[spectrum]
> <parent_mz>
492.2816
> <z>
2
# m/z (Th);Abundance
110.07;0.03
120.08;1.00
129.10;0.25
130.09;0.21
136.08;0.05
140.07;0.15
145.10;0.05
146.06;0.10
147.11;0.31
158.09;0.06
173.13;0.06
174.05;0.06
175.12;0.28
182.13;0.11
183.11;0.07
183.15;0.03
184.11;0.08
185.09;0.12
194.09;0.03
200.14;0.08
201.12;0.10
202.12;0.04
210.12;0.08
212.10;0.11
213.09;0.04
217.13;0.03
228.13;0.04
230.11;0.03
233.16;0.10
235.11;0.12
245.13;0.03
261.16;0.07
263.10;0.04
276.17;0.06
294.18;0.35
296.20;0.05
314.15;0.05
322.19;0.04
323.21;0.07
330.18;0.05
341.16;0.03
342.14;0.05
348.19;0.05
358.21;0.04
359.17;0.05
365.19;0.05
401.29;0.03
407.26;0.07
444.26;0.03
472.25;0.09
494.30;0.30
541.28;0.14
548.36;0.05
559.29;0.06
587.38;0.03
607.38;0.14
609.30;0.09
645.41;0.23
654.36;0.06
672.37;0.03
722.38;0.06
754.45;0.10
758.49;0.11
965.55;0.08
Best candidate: QTFLSLFK, 99%
Formula: C48H74N10O12 | Theoretical neutral mass: 982.5488 Da | Intensity explained: 56% | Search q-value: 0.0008 | Measured neutral mass: 982.549 Da | Stretches of unproven order: Q1-T2
Fragment assignments:
F immonium	120.08
y(1)-H2O	129.10
y(1)-NH3	130.09
y(1)	147.11
int. LS-CO	173.13
int. LS-H2O	183.11
int. LS	201.12
a(2)	202.12
b(2)-H2O	212.10
b(2)-NH3	213.09
b(2)	230.11
int. FL-CO	233.16
int. FL	261.16
y(2)-H2O	276.17
y(2)	294.18
int. FLS-H2O	330.18
int. FLS	348.19
b(3)-H2O	359.17
y(3)	407.26
b(4)-H2O	472.25
y(4)	494.30
b(5)-H2O	559.29
y(5)	607.38
b(6)-H2O	672.37
y(6)	754.45

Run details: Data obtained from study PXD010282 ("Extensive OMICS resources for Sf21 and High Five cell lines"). Species listed for the study: Spodoptera frugiperda and Trichoplusia ni. Experimental condition: strain: Sf21; material: cells; extract: tryptic peptides, high pH reversed-phase prefractionated; method: MaxQuant Andromeda peak list, HCD FTMS. Protease used: trypsin. Fragment m/z values are singly charged equivalents where a charge could be assigned, and as recorded otherwise.